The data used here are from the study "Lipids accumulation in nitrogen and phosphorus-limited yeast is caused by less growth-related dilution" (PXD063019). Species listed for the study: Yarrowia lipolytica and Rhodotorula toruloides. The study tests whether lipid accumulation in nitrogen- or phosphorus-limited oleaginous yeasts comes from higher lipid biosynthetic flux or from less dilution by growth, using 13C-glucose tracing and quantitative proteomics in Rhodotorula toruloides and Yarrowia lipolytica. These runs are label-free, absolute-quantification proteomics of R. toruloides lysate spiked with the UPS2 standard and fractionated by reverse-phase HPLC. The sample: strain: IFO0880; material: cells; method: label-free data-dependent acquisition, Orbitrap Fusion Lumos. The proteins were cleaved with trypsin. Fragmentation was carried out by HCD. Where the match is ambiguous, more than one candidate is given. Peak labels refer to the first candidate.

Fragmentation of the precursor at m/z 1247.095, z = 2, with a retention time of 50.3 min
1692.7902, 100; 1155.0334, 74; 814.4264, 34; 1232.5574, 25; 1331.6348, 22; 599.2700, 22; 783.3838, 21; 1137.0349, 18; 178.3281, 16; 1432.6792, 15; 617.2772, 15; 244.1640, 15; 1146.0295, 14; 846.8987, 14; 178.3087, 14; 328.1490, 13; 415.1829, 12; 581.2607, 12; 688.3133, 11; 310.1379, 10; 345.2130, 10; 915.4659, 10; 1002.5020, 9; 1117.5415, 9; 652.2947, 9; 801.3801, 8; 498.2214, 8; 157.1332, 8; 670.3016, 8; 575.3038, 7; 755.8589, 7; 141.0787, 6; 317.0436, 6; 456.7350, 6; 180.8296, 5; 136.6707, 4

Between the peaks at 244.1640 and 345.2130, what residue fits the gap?
Between the peaks lies a gap of 101.0490, matching threonine (T), for which the residue mass is 101.0477.

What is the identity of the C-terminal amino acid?
K, lysine.

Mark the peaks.
244.1640 [y2 +PK], 345.2130 [y3 +T], 575.3038 [y5 +TE], 814.4264 [y8 +PAA], 915.4659 [y9 +T], 1002.5020 [y10 +S], 1117.5415 [y11 +D], 1232.5574 [y12 +D], 1331.6348 [y13 +V], 1432.6792 [y14 +T], 1692.7902 [y16 +PY], 846.8987 [y16^2], 1155.0334 [y22^2], 1146.0295 [y22-H2O^2], 783.3838 [b8-H2O], 157.1332 [a2], 310.1379 [PTE-H2O internal], 328.1490 [PTE internal], 415.1829 [PTES internal], 617.2772 [PTESTT internal]

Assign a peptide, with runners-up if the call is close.
AIPTESTTPYTVDDSTPAATETPK
Probability: 0.99